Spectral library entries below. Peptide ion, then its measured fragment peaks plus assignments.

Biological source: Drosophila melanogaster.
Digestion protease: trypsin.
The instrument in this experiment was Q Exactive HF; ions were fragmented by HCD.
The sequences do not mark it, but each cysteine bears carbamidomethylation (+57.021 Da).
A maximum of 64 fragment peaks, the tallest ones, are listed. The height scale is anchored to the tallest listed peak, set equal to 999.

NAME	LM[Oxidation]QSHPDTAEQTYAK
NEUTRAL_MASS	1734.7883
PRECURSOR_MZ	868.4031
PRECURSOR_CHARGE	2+
{446.244, 999}
{1123.527, 748} "y10"
{836.406, 484} "precursor-CH4SO^2+"
{218.150, 428} "y2"
{448.243, 353}
{534.281, 271}
{605.320, 250}
{136.076, 232} "Imm-Y"
{613.278, 186} "b5"
{849.442, 178}
{147.113, 174} "y1"
{533.277, 170}
{129.103, 159} "y1-H2O"
{300.138, 154}
{220.406, 148}
{180.103, 148}
{585.286, 139} "a5"
{549.281, 138} "b5-CH4SO"
{381.212, 137} "y3"
{263.140, 133}
{521.286, 130}
{229.100, 117}
{721.337, 113}
{200.140, 100} "y2-H2O"
{482.261, 99} "y4"
{604.313, 98}
{220.433, 96}
{235.144, 93}
{261.127, 91} "b2"
{535.276, 89}
{1260.584, 89} "y11"
{334.176, 89}
{458.210, 89} "b4-H2O"
{595.268, 85} "b5-H2O"
{630.797, 84} "y11^2+"
{387.171, 81}
{130.086, 79} "y1-NH3"
{650.302, 78}
{504.321, 78}
{606.315, 76}
{859.892, 75} "precursor-NH3^2+"
{703.334, 75}
{1198.512, 68}
{911.447, 68} "y8"
{1126.490, 66} "b10"
{768.377, 65}
{610.319, 45} "y5"
{349.191, 44}
{519.264, 44}
{422.211, 43}
{722.353, 42}
{531.264, 42}
{739.359, 42} "y6"
{831.461, 41}
{421.208, 41}
{622.280, 40} "y11-NH3^2+"
{827.397, 40}
{428.234, 40}
{403.199, 39}
{825.368, 38}
{201.106, 38}
{1347.620, 37} "y12"
{832.450, 37}
{669.290, 36} "b12-H2O^2+"
$$$$
Match confidence: firm

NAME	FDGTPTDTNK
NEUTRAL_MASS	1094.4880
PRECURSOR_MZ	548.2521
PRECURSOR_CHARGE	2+
{120.081, 999} "Imm-F"
{675.330, 582} "y6"
{219.518, 309}
{263.102, 301} "b2"
{235.108, 245} "a2"
{129.102, 173} "y1-H2O"
{217.098, 150}
{833.398, 140} "y8"
{362.203, 138} "y3"
{110.072, 121}
{320.124, 116} "b3"
{147.113, 100} "y1"
{375.167, 97}
{86.097, 92}
{165.069, 77}
{578.278, 71} "y5"
{84.082, 69} "Imm-K-NH3"
{477.231, 68} "y4"
{314.135, 68} "internal-PTD"
{657.319, 68} "y6-H2O"
{191.118, 67}
{948.424, 66} "y9"
{261.156, 63} "y2"
{834.415, 61}
{403.161, 41} "b4-H2O"
{815.383, 37} "y8-H2O"
{338.169, 34} "y6^2+"
{385.151, 33}
{218.152, 29}
{818.421, 29}
{246.157, 29}
{357.158, 29}
{930.437, 28}
{421.173, 28} "b4"
{176.107, 27}
{155.093, 27}
{393.179, 26} "a4"
{376.151, 25}
{530.226, 25}
{103.055, 25}
{276.102, 25}
{658.313, 23}
{408.195, 21} "y8-H2O^2+"
{228.098, 21}
{244.131, 21} "y2-NH3"
{118.587, 21}
{512.204, 21}
{154.347, 21}
{126.296, 20}
{113.072, 20}
{302.756, 20}
{415.184, 20} "internal-TPTD"
{159.076, 20} "internal-GT"
{130.086, 20} "y1-NH3"
{747.388, 19}
{370.689, 19}
{266.123, 19}
{175.120, 19}
{131.230, 19}
{668.811, 18}
{256.093, 18} "internal-DGT-H2O"
{101.072, 18}
{131.082, 17} "internal-GT-CO"
{274.104, 17} "internal-DGT"
$$$$
Match confidence: firm

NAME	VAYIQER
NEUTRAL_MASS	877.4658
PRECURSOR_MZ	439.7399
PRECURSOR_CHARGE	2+
{72.082, 999} "Imm-V"
{235.108, 609} "internal-AY"
{143.118, 453} "a2"
{136.076, 440} "Imm-Y"
{86.097, 434} "Imm-L/I"
{219.568, 315}
{147.113, 264}
{432.220, 240} "y3"
{120.081, 232}
{708.366, 229} "y5"
{171.113, 209} "b2"
{545.307, 186} "y4"
{175.120, 167} "y1"
{130.086, 136}
{249.160, 123} "internal-YI-CO"
{88.040, 122}
{616.338, 116}
{129.102, 109}
{357.152, 100}
{70.066, 93}
{779.401, 83} "y6"
{84.081, 80}
{502.299, 71}
{87.056, 68}
{265.119, 65}
{62.182, 58}
{62.209, 35}
{62.266, 33}
{67.579, 33}
{110.072, 31}
{62.177, 31}
{599.315, 31}
{277.156, 31} "internal-YI"
{173.129, 31}
{126.213, 30}
{67.611, 29}
{84.045, 29} "Imm-E-H2O"
{62.254, 28}
{261.157, 28}
{64.826, 28}
{341.216, 28}
{130.065, 27}
{62.205, 27}
{74.061, 26}
{666.364, 26}
{67.585, 26}
{62.227, 25}
{77.129, 25}
{243.110, 25}
{158.092, 25} "y1-NH3"
{175.086, 25}
{62.220, 25}
{217.098, 24}
{64.846, 24}
{62.196, 24}
{334.177, 24} "b3"
{70.585, 23}
{503.292, 23}
{244.164, 23}
{64.830, 23}
{62.283, 23}
{62.201, 22}
{276.156, 22}
{200.140, 22}
$$$$
Match confidence: firm

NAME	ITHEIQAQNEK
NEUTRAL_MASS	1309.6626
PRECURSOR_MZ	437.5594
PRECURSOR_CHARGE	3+
{244.038, 999}
{416.297, 622}
{216.044, 401}
{531.326, 300}
{288.202, 280}
{630.392, 272}
{458.134, 256}
{101.017, 176}
{373.167, 176} "y3-NH3"
{129.102, 155} "y1-H2O"
{343.107, 147}
{239.114, 141}
{589.296, 136} "y5"
{147.113, 127} "y1"
{481.239, 105} "b4"
{110.072, 102} "Imm-H"
{632.331, 93}
{175.119, 88}
{502.300, 84}
{403.229, 83}
{172.053, 78}
{130.086, 69} "y1-NH3"
{101.072, 67} "Imm-Q"
{283.670, 67}
{368.155, 67}
{390.197, 67} "y3"
{102.055, 66} "Imm-E"
{136.076, 64}
{402.245, 64}
{700.329, 61} "y6-NH3"
{98.985, 58}
{501.229, 55} "y4-NH3"
{745.422, 51}
{453.245, 47} "a4"
{303.213, 47}
{352.197, 46} "b3"
{302.763, 44}
{590.785, 44} "y10-NH3^2+"
{428.207, 43}
{216.098, 43}
{146.038, 42}
{244.093, 42}
{594.319, 39} "b5"
{226.082, 39}
{373.214, 33}
{315.700, 23}
{364.162, 21}
{276.156, 20} "y2"
{959.479, 20} "y8"
{306.177, 19}
{755.406, 19}
{270.191, 18}
{737.360, 18}
{297.101, 18}
{253.166, 17}
{758.003, 17}
{232.141, 17}
{267.109, 16}
{286.189, 16}
{518.259, 16} "y4"
{514.307, 16}
{199.071, 16}
{500.246, 16} "y4-H2O"
{246.156, 16}
$$$$
Match confidence: good

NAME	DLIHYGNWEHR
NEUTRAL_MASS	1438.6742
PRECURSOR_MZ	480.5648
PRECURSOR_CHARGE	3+
{201.123, 999} "a2"
{110.072, 891} "Imm-H"
{312.179, 537} "y2"
{159.092, 487} "Imm-W"
{175.119, 454} "y1"
{961.430, 428} "y7"
{136.076, 278} "Imm-Y"
{120.081, 270}
{441.221, 265} "y3"
{798.360, 256} "y6"
{251.150, 228} "internal-IH"
{229.118, 215} "b2"
{301.131, 211} "internal-HY"
{130.065, 206}
{143.118, 192}
{791.443, 192}
{607.308, 190}
{199.180, 177}
{112.076, 160}
{129.102, 158}
{273.134, 152} "internal-HY-CO"
{166.061, 151}
{147.113, 138}
{549.746, 135} "y8^2+"
{276.170, 131}
{720.400, 128}
{242.150, 124}
{234.124, 108}
{102.055, 107} "Imm-E"
{515.331, 107}
{157.133, 103}
{656.399, 99}
{156.593, 98} "y2^2+"
{627.305, 97} "y4"
{733.400, 60}
{944.410, 59} "y7-NH3"
{130.086, 58}
{366.835, 57} "y8^3+"
{101.071, 54}
{185.128, 54}
{185.165, 50}
{423.208, 50} "y3-H2O"
{305.641, 49} "y4-NH3^2+"
{183.113, 48}
{813.394, 48} "b7"
{223.155, 48} "internal-IH-CO"
{428.643, 46}
{141.102, 45}
{762.666, 45}
{543.317, 45}
{678.317, 44}
{156.077, 44}
{541.738, 41} "y8-NH3^2+ isotope"
{657.321, 40}
{541.234, 40} "y8-NH3^2+"
{644.374, 39}
{532.224, 38}
{472.198, 38} "internal-HYGN"
{126.217, 37}
{295.150, 37} "y2-NH3"
{573.317, 37}
{154.251, 36}
{120.311, 35}
{846.479, 34}
$$$$
Match confidence: firm